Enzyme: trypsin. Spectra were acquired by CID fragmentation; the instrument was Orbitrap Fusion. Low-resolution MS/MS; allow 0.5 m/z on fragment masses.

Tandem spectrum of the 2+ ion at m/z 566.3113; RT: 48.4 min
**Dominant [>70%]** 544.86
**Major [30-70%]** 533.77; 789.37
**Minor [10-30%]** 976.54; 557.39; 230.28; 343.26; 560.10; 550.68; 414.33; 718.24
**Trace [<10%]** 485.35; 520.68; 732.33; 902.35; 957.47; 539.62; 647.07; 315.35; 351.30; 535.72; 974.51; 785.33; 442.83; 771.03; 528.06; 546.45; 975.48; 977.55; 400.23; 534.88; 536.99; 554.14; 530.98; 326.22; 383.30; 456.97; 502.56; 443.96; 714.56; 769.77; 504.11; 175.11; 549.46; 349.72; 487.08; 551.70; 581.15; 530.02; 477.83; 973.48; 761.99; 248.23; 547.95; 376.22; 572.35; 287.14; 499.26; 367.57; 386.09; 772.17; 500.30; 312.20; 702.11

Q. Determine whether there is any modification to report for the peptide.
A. Reportable modification: yes; a TMT 6/10/11-plex tag on the N-terminus and carbamidomethylation on C5.

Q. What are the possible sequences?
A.
- (tmt)-LAASC(cam)GPAR [99%]

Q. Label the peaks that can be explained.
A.
- 175.11: y1
- 400.23: y4
- 560.10: y5
- 718.24: y7
- 789.37: y8
- 414.33: b2
- 485.35: b3
- 572.35: b4
- 732.33: b5
- 957.47: b8
- 326.22: y3-NH3
- 343.26: b1 or y3
- 557.39: precursor-H2O^2

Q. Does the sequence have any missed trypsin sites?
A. None present.